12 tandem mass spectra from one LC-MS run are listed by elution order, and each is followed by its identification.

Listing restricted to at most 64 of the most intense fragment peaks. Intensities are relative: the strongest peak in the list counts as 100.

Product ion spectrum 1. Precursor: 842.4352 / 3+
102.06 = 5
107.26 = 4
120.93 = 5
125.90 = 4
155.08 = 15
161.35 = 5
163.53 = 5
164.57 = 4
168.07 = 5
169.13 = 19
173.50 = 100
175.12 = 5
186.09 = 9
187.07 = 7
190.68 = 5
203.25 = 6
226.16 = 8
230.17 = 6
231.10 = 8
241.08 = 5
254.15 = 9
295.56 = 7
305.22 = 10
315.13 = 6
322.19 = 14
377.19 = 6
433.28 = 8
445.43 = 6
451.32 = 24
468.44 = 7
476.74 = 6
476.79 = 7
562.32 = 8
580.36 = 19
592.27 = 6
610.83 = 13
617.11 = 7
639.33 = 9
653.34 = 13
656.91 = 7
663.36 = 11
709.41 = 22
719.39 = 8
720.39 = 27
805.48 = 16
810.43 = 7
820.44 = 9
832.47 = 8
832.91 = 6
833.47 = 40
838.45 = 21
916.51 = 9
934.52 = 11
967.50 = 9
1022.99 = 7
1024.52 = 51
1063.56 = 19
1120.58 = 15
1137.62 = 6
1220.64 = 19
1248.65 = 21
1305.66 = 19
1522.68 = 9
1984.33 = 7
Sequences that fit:
  [TMTpro]-QETGITEGQGPVGEEEEK[TMTpro] (99%)
Monoisotopic mass: 2524.2790 Da | Protein: Density-regulated protein (Denr, Q9CQJ6) | Location: 76-93 | Taxon: Mus musculus | Precursor neutral mass: 2524.284 Da
Peak annotations:
m/z 451.32: y1
m/z 580.36: y2
m/z 709.41: y3
m/z 838.45: y4
m/z 967.50: y5
m/z 1024.52: y6
m/z 1220.64: y8
m/z 610.83: y8++
m/z 639.33: y9++
m/z 433.28: b1
m/z 562.32: b2
m/z 663.36: b3
m/z 720.39: b4
m/z 833.47: b5
m/z 934.52: b6
m/z 1063.56: b7
m/z 1120.58: b8
m/z 1248.65: b9
m/z 1305.66: b10
m/z 820.44: y4-H2O
m/z 916.51: b6-H2O
m/z 805.48: a5
m/z 155.08: int GP
m/z 186.09: int GQ
m/z 187.07: int EG
m/z 231.10: int ET
m/z 254.15: int GPV
m/z 315.13: int EGQ
m/z 102.06: imm(E)
m/z 305.22: whole tag

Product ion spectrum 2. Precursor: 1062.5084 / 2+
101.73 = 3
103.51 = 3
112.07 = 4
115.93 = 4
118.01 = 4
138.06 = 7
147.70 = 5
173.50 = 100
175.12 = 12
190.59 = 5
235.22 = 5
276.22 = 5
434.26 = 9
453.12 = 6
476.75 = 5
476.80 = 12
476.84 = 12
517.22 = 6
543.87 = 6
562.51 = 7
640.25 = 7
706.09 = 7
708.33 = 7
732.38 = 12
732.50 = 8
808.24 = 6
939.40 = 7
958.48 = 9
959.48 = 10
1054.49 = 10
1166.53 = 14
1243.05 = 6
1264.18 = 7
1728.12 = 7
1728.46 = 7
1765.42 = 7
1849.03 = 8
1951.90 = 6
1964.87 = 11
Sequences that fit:
  [TMTpro]-EC[Carbamidomethyl]NAC[Carbamidomethyl]LNPEGNLC[Carbamidomethyl]IR (90%)
Monoisotopic mass: 2122.9883 Da | Precursor neutral mass: 2123.002 Da
Peak annotations:
m/z 175.12: y1
m/z 732.38: y6
m/z 958.48: y8
m/z 434.26: b1
m/z 708.33: b3
m/z 939.40: b5
m/z 1166.53: b7
m/z 1054.49: y9-H2O
m/z 959.48: y8 iso1

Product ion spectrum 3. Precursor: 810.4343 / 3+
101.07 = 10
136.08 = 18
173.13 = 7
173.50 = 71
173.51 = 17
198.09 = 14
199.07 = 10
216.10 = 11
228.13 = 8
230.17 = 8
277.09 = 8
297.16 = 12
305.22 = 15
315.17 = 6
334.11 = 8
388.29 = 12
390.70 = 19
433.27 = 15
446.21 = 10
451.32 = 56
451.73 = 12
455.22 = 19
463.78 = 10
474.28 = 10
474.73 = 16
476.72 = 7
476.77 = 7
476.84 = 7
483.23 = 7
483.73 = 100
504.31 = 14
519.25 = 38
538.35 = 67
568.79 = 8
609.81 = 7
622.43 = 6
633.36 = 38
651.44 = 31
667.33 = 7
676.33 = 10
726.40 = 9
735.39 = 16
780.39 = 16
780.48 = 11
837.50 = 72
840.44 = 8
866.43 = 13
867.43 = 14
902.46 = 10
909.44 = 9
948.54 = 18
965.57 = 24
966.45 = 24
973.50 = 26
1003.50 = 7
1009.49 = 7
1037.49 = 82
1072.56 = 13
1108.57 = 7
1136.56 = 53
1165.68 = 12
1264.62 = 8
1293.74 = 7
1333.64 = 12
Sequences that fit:
  [TMTpro]-QAEM[Oxidation]EGAVQSIQGELSK[TMTpro] (99%)
Monoisotopic mass: 2428.2765 Da | Protein: Caveolae-associated protein 1 (Cavin1, O54724) | Location: 81-97 | Taxon: Mus musculus | Precursor neutral mass: 2428.281 Da
Peak annotations:
m/z 451.32: y1
m/z 538.35: y2
m/z 651.44: y3
m/z 780.48: y4
m/z 837.50: y5
m/z 965.57: y6
m/z 1165.68: y8
m/z 1293.74: y9
m/z 433.27: b1
m/z 504.31: b2
m/z 633.36: b3
m/z 780.39: b4
m/z 909.44: b5
m/z 966.45: b6
m/z 1037.49: b7
m/z 1136.56: b8
m/z 1264.62: b9
m/z 948.54: y6-NH3
m/z 474.28: y6-H2O++
m/z 902.46: b6-CH4SO
m/z 973.50: b7-CH4SO
m/z 1072.56: b8-CH4SO
m/z 1333.64: b10-H2O
m/z 1108.57: a8
m/z 198.09: int QS-H2O
m/z 216.10: int QS
m/z 228.13: int VQ
m/z 277.09: int EM[Oxidation]
m/z 297.16: int VQS-H2O
m/z 315.17: int VQS
m/z 334.11: int M[Oxidation]EG
m/z 101.07: imm(Q)
m/z 305.22: whole tag

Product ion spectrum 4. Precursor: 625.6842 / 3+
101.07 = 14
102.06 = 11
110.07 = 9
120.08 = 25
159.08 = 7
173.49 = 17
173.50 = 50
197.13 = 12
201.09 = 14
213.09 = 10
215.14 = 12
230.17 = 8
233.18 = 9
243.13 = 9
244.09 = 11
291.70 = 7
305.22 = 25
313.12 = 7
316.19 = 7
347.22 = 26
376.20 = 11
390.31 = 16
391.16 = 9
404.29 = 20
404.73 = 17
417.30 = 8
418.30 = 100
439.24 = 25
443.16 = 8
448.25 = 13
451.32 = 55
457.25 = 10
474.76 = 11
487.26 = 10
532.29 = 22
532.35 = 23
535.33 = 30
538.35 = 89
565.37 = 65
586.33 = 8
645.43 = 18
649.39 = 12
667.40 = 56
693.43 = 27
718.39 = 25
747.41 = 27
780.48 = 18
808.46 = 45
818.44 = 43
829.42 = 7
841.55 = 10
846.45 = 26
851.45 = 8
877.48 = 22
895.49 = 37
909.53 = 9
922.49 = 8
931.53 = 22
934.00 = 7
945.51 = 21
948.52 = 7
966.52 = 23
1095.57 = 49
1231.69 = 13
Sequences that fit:
  [TMTpro]-IFQDSAELESK[TMTpro] (99%)
Monoisotopic mass: 1874.0282 Da | Protein: Ribonucleoside-diphosphate reductase subunit M2 (Rrm2, P11157) | Location: 51-61 | Taxon: Mus musculus | Precursor neutral mass: 1874.031 Da
Peak annotations:
m/z 451.32: y1
m/z 538.35: y2
m/z 667.40: y3
m/z 780.48: y4
m/z 909.53: y5
m/z 418.30: b1
m/z 565.37: b2
m/z 693.43: b3
m/z 808.46: b4
m/z 895.49: b5
m/z 966.52: b6
m/z 1095.57: b7
m/z 649.39: y3-H2O
m/z 877.48: b5-H2O
m/z 948.52: b6-H2O
m/z 390.31: a1
m/z 159.08: int SA
m/z 201.09: int AE
m/z 215.14: int EL-CO
m/z 243.13: int EL
m/z 244.09: int QD
m/z 391.16: int FQD
m/z 101.07: imm(Q)
m/z 102.06: imm(E)
m/z 120.08: imm(F)
m/z 305.22: whole tag

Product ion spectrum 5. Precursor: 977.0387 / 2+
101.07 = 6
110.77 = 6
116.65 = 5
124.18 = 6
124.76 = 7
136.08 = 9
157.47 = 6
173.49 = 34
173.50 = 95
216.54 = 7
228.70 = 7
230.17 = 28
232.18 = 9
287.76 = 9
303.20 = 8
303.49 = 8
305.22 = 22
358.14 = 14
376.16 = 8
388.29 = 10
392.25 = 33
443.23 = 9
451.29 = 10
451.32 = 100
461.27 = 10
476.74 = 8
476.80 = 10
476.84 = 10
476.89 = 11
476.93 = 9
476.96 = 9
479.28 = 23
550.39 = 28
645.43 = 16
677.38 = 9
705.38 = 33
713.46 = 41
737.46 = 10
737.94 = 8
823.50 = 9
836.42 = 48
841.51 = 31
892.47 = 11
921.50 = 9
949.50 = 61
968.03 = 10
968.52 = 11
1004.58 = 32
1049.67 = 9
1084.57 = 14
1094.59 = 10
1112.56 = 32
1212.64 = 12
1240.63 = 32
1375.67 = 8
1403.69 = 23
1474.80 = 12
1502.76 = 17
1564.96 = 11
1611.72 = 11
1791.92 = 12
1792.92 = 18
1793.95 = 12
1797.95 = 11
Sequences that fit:
  [TMTpro]-SSPEMLYQYVK[TMTpro] (99%)
Monoisotopic mass: 1952.0574 Da | Protein: RNA polymerase II-associated protein 3 (Rpap3, Q9D706) | Location: 556-566 | Taxon: Mus musculus | Precursor neutral mass: 1952.063 Da
Peak annotations:
m/z 451.32: y1
m/z 550.39: y2
m/z 713.46: y3
m/z 841.51: y4
m/z 1004.58: y5
m/z 1474.80: y9
m/z 392.25: b1
m/z 479.28: b2
m/z 705.38: b4
m/z 836.42: b5
m/z 949.50: b6
m/z 1112.56: b7
m/z 1240.63: b8
m/z 1403.69: b9
m/z 1502.76: b10
m/z 823.50: y4-H2O
m/z 461.27: b2-H2O
m/z 451.29: a2
m/z 677.38: a4
m/z 921.50: a6
m/z 1084.57: a7
m/z 1212.64: a8
m/z 968.03: p-H2O++
m/z 968.52: p-NH3++
m/z 358.14: int PEM
m/z 101.07: imm(Q)
m/z 136.08: imm(Y)
m/z 305.22: whole tag

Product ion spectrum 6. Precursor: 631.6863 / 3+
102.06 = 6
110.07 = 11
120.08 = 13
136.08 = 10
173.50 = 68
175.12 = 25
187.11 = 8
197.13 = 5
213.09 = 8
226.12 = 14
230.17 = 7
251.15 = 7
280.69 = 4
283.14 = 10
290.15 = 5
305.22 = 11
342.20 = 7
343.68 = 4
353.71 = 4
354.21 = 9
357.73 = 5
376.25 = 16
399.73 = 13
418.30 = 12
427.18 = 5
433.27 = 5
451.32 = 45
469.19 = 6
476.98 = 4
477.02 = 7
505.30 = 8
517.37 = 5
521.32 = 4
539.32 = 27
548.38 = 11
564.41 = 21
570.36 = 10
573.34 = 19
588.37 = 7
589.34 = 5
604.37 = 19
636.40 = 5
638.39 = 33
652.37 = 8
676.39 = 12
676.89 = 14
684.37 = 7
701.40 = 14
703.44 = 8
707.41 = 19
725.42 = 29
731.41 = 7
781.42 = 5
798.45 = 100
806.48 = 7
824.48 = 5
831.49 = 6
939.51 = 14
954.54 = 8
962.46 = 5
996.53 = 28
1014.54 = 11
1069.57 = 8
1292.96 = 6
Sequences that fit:
  [TMTpro]-AYVSVDGVPQGILDR (99%)
Monoisotopic mass: 1892.0328 Da | Precursor neutral mass: 1892.037 Da
Peak annotations:
m/z 175.12: y1
m/z 290.15: y2
m/z 573.34: y5
m/z 701.40: y6
m/z 798.45: y7
m/z 399.73: y7++
m/z 954.54: y9
m/z 1069.57: y10
m/z 376.25: b1
m/z 539.32: b2
m/z 638.39: b3
m/z 725.42: b4
m/z 939.51: b6
m/z 996.53: b7
m/z 684.37: y6-NH3
m/z 342.20: y6-H2O++
m/z 781.42: y7-NH3
m/z 707.41: b4-H2O
m/z 806.48: b5-H2O
m/z 187.11: int VS
m/z 197.13: int VP
m/z 226.12: int PQ
m/z 283.14: int PQG
m/z 136.08: imm(Y)
m/z 305.22: whole tag

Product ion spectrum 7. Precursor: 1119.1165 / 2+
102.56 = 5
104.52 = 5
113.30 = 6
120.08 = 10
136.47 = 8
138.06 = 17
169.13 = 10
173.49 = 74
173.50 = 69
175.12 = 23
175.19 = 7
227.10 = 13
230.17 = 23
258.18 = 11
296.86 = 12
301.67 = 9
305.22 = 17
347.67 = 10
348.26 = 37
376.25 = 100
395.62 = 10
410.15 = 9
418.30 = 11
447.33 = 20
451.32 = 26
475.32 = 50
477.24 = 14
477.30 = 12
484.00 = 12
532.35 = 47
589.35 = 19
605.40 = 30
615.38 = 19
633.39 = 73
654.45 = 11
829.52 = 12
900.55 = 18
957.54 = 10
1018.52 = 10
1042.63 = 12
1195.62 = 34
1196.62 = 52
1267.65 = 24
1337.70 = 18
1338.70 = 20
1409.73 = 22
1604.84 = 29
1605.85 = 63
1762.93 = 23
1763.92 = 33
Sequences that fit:
  [TMTpro]-AVGTPVAAAPSSSFTPGFLR (90%)
Monoisotopic mass: 2236.2177 Da | Protein: mRNA decay activator protein ZFP36L2 (Zfp36l2, P23949) | Location: 35-54 | Taxon: Mus musculus | Precursor neutral mass: 2236.218 Da
Peak annotations:
m/z 175.12: y1
m/z 589.35: y5
m/z 1195.62: y11
m/z 1337.70: y13
m/z 1604.84: y16
m/z 1762.93: y18
m/z 376.25: b1
m/z 475.32: b2
m/z 532.35: b3
m/z 633.39: b4
m/z 829.52: b6
m/z 900.55: b7
m/z 1042.63: b9
m/z 615.38: b4-H2O
m/z 348.26: a1
m/z 447.33: a2
m/z 605.40: a4
m/z 120.08: imm(F)
m/z 305.22: whole tag
m/z 1338.70: y13 iso1
m/z 1763.92: y18 iso1

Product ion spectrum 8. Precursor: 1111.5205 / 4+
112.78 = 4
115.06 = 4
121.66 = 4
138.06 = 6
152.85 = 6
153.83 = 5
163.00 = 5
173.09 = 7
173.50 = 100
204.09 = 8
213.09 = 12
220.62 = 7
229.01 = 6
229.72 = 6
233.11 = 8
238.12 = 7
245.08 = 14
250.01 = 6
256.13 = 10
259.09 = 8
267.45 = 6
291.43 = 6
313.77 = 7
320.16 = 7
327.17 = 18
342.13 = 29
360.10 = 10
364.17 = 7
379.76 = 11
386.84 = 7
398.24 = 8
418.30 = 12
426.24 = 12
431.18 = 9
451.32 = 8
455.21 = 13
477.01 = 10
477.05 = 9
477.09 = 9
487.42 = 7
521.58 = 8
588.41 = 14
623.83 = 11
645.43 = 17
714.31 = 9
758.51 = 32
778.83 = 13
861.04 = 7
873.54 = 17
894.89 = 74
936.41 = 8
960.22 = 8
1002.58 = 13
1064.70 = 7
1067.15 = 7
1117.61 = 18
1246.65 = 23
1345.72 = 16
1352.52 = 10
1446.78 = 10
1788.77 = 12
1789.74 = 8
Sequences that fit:
  [TMTpro]-LGLGIDEDEVTAEEPSAAVPDEIPPLEGDEDASRMEEVD (90%)
Monoisotopic mass: 4442.0655 Da | Protein: Heat shock protein HSP 90-beta (Hsp90ab1, P11499) | Location: 686-724 | Taxon: Mus musculus | Precursor neutral mass: 4442.053 Da
Peak annotations:
m/z 233.11: y2
m/z 936.41: y8
m/z 1352.52: y12
m/z 1788.77: y16
m/z 894.89: y16++
m/z 418.30: b1
m/z 588.41: b3
m/z 645.43: b4
m/z 758.51: b5
m/z 873.54: b6
m/z 1002.58: b7
m/z 1117.61: b8
m/z 1246.65: b9
m/z 1345.72: b10
m/z 1446.78: b11
m/z 238.12: int PSA-H2O
m/z 256.13: int PSA
m/z 327.17: int PSAA
m/z 342.13: int PDE
m/z 360.10: int DED
m/z 426.24: int PSAAV
m/z 431.18: int TAEE
m/z 455.21: int PDEI

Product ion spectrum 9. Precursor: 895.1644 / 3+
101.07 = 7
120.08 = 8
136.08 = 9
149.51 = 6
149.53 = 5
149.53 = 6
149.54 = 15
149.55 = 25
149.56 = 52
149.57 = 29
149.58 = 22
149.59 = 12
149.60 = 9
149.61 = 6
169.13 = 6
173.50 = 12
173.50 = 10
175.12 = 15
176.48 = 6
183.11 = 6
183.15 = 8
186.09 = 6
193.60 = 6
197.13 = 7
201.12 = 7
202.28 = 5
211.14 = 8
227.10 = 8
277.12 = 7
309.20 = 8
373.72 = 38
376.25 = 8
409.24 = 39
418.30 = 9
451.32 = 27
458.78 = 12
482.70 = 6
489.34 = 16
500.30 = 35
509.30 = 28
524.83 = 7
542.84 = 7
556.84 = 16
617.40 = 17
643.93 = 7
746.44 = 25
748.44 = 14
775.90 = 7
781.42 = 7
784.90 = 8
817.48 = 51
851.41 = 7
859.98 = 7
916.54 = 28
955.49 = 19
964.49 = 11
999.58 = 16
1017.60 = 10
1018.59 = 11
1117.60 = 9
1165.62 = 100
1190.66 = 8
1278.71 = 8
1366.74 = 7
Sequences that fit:
  [TMTpro]-LAQEAVTLSTSLPLSSSSSVFVR (99%)
Monoisotopic mass: 2682.4765 Da | Protein: Dual E2 ubiquitin-conjugating enzyme/E3 ubiquitin-protein ligase BIRC6 (Birc6, O88738) | Location: 4603-4625 | Taxon: Mus musculus | Precursor neutral mass: 2682.471 Da
Peak annotations:
m/z 175.12: y1
m/z 781.42: y7
m/z 955.49: y9
m/z 1165.62: y11
m/z 1278.71: y12
m/z 418.30: b1
m/z 489.34: b2
m/z 617.40: b3
m/z 746.44: b4
m/z 817.48: b5
m/z 916.54: b6
m/z 1017.60: b7
m/z 999.58: b7-H2O
m/z 101.07: imm(Q)
m/z 120.08: imm(F)

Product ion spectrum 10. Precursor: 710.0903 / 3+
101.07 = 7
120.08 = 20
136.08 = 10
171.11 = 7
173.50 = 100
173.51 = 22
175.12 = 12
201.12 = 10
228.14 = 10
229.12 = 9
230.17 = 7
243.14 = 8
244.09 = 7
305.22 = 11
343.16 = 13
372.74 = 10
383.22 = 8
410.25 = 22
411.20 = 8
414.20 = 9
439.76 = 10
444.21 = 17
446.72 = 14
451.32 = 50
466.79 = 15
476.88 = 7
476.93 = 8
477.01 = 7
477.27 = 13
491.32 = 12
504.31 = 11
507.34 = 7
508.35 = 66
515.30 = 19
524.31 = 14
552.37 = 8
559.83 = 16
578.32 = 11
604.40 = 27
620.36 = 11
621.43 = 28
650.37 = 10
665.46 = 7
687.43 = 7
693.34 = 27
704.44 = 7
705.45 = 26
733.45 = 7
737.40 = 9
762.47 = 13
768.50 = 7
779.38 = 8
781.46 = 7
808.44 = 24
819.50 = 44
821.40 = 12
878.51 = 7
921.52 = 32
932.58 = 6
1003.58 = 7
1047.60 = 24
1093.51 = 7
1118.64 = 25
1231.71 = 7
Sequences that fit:
  [TMTpro]-SVLTGGLDALEFIGK[TMTpro] (99%)
Monoisotopic mass: 2127.2437 Da | Protein: Protein Noxp20 (Fam114a1, Q9D281) | Location: 223-237 | Taxon: Mus musculus | Precursor neutral mass: 2127.249 Da
Peak annotations:
m/z 451.32: y1
m/z 508.35: y2
m/z 621.43: y3
m/z 768.50: y4
m/z 491.32: b2
m/z 604.40: b3
m/z 705.45: b4
m/z 762.47: b5
m/z 819.50: b6
m/z 932.58: b7
m/z 1047.60: b8
m/z 1118.64: b9
m/z 228.14: int GGL
m/z 343.16: int GGLD
m/z 120.08: imm(F)
m/z 305.22: whole tag
Another precursor seems to contribute: [TMTpro]-GDTDQASNILASFGLSAR (3+), giving y1 175.12, b2 477.27, y6 650.37, b4 693.34, y7 737.40, y8 808.44, b5 821.40, y9 921.52, b8 1093.51

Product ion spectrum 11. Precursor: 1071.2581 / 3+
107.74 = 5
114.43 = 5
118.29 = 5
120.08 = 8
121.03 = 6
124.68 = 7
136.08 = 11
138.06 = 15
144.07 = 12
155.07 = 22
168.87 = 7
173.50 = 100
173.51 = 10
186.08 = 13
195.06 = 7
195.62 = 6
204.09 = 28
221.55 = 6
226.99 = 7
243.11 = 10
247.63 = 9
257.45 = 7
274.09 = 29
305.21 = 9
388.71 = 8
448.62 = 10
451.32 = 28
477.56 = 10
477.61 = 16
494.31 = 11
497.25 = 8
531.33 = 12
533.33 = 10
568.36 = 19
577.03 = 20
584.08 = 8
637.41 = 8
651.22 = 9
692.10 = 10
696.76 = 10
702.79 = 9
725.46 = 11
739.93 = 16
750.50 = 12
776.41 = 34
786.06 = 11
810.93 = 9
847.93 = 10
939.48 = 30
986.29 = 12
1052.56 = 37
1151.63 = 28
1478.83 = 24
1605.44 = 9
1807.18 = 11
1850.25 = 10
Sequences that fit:
  [TMTpro]-DQVEYLVQQNVIPPFC[Carbamidomethyl]NLLSVK[TMTpro] (90%)
Monoisotopic mass: 3210.7608 Da | Protein: Importin subunit alpha-4 (Kpna3, O35344) | Location: 402-423 | Taxon: Mus musculus | Precursor neutral mass: 3210.752 Da
Peak annotations:
m/z 451.32: y1
m/z 750.50: y4
m/z 1478.83: y10
m/z 739.93: y10++
m/z 776.41: b4
m/z 939.48: b5
m/z 1052.56: b6
m/z 1151.63: b7
m/z 120.08: imm(F)
m/z 136.08: imm(Y)
m/z 305.21: whole tag

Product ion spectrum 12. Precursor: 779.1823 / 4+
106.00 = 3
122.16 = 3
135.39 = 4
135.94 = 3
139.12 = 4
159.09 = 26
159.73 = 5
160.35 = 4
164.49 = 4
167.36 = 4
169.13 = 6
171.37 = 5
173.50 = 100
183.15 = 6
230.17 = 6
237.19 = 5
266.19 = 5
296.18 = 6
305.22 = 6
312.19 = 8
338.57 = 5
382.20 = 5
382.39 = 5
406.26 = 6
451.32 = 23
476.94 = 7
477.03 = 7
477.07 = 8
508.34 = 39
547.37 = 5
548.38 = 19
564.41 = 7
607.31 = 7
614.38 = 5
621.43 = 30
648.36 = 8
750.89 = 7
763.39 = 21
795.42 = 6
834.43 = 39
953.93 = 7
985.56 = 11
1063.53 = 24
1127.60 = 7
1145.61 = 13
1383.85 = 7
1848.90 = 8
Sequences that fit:
  [TMTpro]-TGQGDAPLTPPTPVDLDLDWVLGK[TMTpro] (90%)
Monoisotopic mass: 3112.6942 Da | Protein: Phosphoribosylformylglycinamidine synthase (Pfas, Q5SUR0) | Location: 611-634 | Taxon: Mus musculus | Precursor neutral mass: 3112.700 Da
Peak annotations:
m/z 451.32: y1
m/z 508.34: y2
m/z 621.43: y3
m/z 406.26: b1
m/z 648.36: b4
m/z 763.39: b5
m/z 834.43: b6
m/z 1145.61: b9
m/z 1127.60: b9-H2O
m/z 312.19: int PLT
m/z 159.09: imm(W)
m/z 305.22: whole tag

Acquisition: The analysed material came from Mus musculus. Enzyme: trypsin. The mass spectrometer used was Orbitrap Fusion, with HCD as the fragmentation method.